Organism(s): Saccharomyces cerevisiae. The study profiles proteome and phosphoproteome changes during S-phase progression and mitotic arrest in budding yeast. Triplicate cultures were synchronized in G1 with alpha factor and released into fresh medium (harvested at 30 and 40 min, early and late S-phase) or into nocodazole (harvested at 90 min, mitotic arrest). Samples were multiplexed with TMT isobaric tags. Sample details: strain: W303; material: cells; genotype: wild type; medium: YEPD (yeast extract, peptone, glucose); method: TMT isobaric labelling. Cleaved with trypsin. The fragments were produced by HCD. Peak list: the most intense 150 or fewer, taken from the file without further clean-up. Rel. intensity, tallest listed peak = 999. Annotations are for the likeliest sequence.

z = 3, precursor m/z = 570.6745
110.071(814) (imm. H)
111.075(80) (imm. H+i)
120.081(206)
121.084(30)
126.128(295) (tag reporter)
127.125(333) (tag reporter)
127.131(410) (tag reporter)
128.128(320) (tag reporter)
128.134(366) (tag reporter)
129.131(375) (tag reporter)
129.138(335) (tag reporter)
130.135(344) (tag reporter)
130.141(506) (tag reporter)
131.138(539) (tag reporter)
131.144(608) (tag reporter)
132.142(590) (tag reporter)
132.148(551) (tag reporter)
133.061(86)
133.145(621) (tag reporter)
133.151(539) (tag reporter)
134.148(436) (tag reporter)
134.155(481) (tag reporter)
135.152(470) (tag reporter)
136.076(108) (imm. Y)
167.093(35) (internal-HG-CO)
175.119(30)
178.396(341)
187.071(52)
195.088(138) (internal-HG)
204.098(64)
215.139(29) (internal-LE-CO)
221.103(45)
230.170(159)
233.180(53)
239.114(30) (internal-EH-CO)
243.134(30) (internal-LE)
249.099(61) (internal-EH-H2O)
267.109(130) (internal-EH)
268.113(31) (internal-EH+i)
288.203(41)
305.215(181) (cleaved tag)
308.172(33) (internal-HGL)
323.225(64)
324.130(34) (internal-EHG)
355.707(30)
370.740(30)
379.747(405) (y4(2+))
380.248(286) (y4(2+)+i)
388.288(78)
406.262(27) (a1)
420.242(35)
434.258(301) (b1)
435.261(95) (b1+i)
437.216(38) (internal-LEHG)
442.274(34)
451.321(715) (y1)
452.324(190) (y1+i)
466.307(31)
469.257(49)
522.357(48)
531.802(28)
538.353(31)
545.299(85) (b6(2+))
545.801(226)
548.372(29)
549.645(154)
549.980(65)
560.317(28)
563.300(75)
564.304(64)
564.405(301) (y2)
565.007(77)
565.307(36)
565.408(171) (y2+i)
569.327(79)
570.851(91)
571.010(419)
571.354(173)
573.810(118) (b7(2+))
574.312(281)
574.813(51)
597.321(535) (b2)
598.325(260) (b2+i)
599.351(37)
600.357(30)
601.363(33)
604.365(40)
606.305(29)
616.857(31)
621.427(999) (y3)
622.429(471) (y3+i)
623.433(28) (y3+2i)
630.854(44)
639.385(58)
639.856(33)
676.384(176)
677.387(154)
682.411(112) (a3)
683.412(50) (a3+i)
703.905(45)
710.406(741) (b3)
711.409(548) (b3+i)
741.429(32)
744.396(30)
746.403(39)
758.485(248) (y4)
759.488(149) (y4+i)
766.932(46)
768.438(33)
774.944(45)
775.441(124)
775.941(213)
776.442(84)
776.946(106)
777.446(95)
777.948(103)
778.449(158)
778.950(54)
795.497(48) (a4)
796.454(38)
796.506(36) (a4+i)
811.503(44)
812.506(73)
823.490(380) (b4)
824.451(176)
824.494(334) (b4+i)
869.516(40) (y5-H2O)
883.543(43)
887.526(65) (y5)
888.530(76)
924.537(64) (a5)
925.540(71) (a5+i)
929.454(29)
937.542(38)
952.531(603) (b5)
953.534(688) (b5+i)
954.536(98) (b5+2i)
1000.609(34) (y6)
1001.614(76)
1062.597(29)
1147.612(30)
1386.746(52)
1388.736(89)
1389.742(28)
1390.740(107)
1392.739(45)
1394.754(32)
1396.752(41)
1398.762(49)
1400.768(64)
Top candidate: [TMTpro]-EYLLEHGLK[TMTpro] 0.99
PTMs: a TMTpro tag on the N-terminus and a TMTpro tag on K9 | Elemental formula: C67[13C]14H130N14[15N]4O21 | Calculated monoisotopic mass: 1709.0009 Da | Share of listed intensity explained: 75% | Backbone bonds with an ion: 8 of 8 | Protein: Imidazole glycerol phosphate synthase hisHF (HIS7, P33734) | Residues: 538-546 | Order taken from the database: none